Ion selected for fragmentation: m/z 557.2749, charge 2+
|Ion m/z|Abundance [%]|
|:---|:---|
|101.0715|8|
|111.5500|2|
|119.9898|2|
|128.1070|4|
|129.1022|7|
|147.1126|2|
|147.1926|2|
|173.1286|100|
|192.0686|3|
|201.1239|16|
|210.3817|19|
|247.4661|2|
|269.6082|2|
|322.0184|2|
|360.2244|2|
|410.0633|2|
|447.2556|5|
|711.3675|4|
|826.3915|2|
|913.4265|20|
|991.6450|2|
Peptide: TVSDTYSNVK 99%
Mods: none
Theoretical neutral mass: 1112.5350 Da
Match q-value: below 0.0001
Protein: Uncharacterized protein YjcM (yjcM, O31635)
Protein positions: 332-341
Protein's organism: Bacillus subtilis
Precursor neutral mass: 1112.535 Da
Order taken from the database: T1-V2, T5-Y6, N8-V9
Ion assignments:
129.10 → y1-H2O
147.11 → y1
173.13 → a2
201.12 → b2
360.22 → y3
447.26 → y4
711.37 → y6
826.39 → y7
913.43 → y8

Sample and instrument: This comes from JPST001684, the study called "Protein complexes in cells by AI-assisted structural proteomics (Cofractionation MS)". In terms of species, the sample is from Bacillus subtilis subsp. subtilis str. 168. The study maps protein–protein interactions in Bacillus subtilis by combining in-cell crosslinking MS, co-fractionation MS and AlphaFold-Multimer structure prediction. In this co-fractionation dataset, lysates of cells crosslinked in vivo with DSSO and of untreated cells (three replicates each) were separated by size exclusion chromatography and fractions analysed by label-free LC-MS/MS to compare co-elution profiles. Conditions of this sample: strain: 168. Peptides were generated by digestion with trypsin. Spectra were acquired on Q Exactive.